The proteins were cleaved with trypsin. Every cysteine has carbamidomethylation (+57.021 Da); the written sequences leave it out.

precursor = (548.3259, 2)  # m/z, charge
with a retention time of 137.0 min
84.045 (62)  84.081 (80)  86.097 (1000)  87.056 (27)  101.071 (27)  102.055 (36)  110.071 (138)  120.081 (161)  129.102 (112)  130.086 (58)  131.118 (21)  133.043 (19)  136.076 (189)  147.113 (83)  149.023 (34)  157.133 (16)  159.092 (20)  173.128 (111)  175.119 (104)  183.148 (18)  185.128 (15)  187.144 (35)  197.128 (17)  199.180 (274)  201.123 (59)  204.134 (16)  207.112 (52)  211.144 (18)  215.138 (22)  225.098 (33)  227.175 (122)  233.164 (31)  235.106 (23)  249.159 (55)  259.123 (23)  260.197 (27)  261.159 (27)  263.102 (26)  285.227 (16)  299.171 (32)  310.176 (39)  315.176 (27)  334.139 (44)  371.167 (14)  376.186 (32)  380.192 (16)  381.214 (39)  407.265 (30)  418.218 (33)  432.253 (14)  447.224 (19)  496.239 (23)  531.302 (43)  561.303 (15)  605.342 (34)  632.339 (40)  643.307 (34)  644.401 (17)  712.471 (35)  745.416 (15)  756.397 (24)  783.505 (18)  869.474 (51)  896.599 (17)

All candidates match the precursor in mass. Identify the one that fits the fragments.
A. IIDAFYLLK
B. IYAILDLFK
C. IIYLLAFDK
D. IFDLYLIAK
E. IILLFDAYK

Result: E, IILLFDAYK. Matched b and y ions per candidate: 4 for A, 2 for B, 3 for C, 3 for D and 8 for E.

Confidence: 99%
Interpreted peaks:
- imm(K-NH3), 84.081
- imm(L/I), 86.097
- imm(F), 120.081
- y1-H2O, 129.102
- y1-NH3, 130.086
- imm(Y), 136.076
- y1, 147.113
- a2, 199.180
- internal AY-CO, 207.112
- b2, 227.175
- internal LF-CO, 233.164
- internal AY, 235.106
- internal LF, 261.159
- internal FD, 263.102
- y2, 310.176
- internal FDA, 334.139
- internal LFD, 376.186
- y3, 381.214
- internal LFDA, 447.224
- y4, 496.239
- y5, 643.307
- y6, 756.397
- y7, 869.474